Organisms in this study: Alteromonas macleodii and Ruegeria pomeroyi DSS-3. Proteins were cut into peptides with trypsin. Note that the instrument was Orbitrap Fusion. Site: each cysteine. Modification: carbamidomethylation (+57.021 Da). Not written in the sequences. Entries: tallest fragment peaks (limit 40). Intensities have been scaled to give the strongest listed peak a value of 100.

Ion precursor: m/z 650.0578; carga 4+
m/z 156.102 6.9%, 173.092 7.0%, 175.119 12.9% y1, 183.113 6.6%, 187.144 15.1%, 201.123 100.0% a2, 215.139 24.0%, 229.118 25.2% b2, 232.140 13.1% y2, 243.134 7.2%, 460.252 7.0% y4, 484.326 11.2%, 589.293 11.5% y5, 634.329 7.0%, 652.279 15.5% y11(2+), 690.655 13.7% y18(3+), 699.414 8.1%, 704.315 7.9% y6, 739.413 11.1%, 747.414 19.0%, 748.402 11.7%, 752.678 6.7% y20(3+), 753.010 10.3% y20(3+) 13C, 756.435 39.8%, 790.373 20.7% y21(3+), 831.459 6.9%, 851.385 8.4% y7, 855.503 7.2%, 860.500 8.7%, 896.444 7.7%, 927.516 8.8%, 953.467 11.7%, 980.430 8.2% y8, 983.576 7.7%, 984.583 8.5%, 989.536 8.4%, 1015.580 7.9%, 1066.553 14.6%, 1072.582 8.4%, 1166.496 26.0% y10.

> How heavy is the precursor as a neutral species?
2596.202 Da, found by subtracting 1.00728 from the m/z and multiplying the difference by 4.

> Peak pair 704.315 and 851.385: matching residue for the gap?
A gap of 147.070 fits phenylalanine (F), residue mass 147.068.

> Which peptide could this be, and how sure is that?
DILADLRPDDGIHGEEFDEVEGR
ID confidence: secure, 99%
Probably co-isolated: GRLYGSILETVGNTPVIR/3 at m/z 649.03, with y4 484.326, b6 634.329, y6 699.414, b7 747.414, y7 756.435, y8 855.503, b8 860.500, b9 989.536